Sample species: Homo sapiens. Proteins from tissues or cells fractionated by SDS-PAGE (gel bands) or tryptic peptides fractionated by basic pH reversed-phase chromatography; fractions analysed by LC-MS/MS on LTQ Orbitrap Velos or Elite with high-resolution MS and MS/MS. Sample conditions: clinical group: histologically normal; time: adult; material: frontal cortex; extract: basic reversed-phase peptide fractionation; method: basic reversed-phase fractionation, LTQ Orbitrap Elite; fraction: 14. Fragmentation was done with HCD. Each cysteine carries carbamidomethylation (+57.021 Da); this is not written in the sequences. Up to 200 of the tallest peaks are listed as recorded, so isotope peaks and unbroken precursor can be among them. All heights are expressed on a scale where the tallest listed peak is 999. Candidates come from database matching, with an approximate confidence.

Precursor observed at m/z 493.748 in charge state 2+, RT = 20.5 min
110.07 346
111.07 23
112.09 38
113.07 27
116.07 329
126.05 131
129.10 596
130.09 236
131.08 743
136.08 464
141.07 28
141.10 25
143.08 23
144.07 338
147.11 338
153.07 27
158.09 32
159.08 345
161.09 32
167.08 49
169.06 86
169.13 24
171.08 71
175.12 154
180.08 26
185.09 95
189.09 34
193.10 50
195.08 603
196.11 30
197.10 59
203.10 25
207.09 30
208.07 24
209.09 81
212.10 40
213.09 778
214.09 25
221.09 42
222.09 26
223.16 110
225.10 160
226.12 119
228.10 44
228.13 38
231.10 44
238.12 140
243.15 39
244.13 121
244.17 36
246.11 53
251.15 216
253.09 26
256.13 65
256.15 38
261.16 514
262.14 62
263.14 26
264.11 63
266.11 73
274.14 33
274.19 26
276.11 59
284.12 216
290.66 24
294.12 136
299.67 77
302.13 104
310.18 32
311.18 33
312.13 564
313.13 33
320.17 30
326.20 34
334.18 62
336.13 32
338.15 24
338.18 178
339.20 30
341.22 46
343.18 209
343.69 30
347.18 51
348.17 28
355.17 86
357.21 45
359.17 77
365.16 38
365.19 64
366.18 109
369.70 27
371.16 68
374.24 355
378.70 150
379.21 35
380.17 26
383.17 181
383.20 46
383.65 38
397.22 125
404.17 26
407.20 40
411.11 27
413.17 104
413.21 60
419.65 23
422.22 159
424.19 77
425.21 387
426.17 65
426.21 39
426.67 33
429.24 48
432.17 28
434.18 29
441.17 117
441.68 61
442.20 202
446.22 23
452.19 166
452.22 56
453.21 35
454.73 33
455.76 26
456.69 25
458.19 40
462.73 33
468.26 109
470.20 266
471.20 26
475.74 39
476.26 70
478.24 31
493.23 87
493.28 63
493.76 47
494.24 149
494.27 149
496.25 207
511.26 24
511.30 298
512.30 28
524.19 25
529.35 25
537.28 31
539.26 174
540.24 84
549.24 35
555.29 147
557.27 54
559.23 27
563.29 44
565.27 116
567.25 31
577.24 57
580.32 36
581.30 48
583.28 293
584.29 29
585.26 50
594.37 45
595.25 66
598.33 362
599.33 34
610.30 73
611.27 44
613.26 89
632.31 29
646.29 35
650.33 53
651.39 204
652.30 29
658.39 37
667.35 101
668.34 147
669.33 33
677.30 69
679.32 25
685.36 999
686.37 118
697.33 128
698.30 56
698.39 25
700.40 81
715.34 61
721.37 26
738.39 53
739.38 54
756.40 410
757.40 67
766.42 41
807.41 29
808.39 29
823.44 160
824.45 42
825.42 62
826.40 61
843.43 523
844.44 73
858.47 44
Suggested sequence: (ac)-TSASSHLNK
Conf.: 99%
Modifications: acetylation on the N-terminus
Calculated mass: 985.4829 Da
Share of listed intensity explained: 59%
Backbone bonds with an ion: 8 of 8
Protein's organism: Homo sapiens
Order not fixed by the main ion series: none
Fragment annotation:
mz,ion
110.07,immonium H
111.07,immonium H+i
116.07,a1
129.10,y1-18
130.09,y1-17
131.08,internal SA-28
141.07,internal SA-18
144.07,b1
147.11,y1
159.08,internal SA
197.10,internal SH-28
203.10,a2
207.09,internal SH-18
213.09,b2-18
214.09,b2-18+i
223.16,internal HL-28
225.10,internal SH
228.10,internal SAS-18
228.13,internal LN
231.10,b2
243.15,y2-18
244.13,y2-17
246.11,internal SAS
251.15,internal HL
256.15,y4^2
261.16,y2
274.14,a3
284.12,b3-18
290.66,y5-18^2
294.12,internal SSH-18
299.67,y5^2
302.13,b3
312.13,internal SSH
313.13,internal SSH+i
320.17,internal SHL-18
334.18,y6-18^2
338.18,internal SHL
343.18,y6^2
343.69,y6^2+i
357.21,y3-17
365.19,internal HLN
369.70,y7-18^2
371.16,b4-18
374.24,y3
378.70,y7^2
379.21,y7^2+i
383.17,internal ASSH
413.21,y8-18^2
422.22,y8^2
425.21,internal SSHL
426.21,internal SSHL+i
452.22,internal SHLN
458.19,b5-18
493.28,y4-18
511.30,y4
512.30,y4+i
580.32,y5-18
581.30,y5-17
585.26,a6
595.25,b6-18
598.33,y5
599.33,y5+i
613.26,b6
667.35,y6-18
668.34,y6-17
669.33,y6-17+i
685.36,y6
686.37,y6+i
738.39,y7-18
739.38,y7-17
756.40,y7
757.40,y7+i
825.42,y8-18
826.40,y8-17
843.43,y8
844.44,y8+i